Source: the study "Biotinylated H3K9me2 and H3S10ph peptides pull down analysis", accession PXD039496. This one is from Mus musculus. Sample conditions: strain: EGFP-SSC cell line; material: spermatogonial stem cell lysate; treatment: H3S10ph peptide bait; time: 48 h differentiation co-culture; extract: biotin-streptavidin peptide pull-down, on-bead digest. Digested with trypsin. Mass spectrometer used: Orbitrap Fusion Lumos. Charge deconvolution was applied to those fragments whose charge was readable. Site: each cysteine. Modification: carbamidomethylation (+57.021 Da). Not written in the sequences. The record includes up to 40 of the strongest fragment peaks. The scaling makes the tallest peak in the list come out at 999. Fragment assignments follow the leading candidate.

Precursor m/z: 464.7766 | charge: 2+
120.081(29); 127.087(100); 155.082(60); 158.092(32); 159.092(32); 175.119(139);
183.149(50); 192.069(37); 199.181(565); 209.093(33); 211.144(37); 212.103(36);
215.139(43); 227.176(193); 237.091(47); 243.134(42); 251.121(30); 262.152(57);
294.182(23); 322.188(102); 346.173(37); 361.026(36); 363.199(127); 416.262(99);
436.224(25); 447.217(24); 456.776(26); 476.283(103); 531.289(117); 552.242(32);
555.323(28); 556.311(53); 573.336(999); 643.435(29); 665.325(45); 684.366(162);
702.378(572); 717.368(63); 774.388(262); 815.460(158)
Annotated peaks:
mz,ion
175.119,y1
262.152,y2
363.199,y3
476.283,y4
573.336,y5
702.378,y6
815.460,y7
227.176,b2
158.092,y1-NH3
346.173,y3-NH3
555.323,y5-H2O
556.311,y5-NH3
684.366,y6-H2O
199.181,a2
183.149,internal-PL-CO
211.144,internal-PL
215.139,internal-LT
243.134,internal-IE
Peptide matches:
  IIEPLTSR [99%]
Molecular formula: C41H73N11O13; Calculated monoisotopic mass: 927.5389 Da; Matched intensity: 73%; Protein's organism: Mus musculus; Residues the ladder does not order: none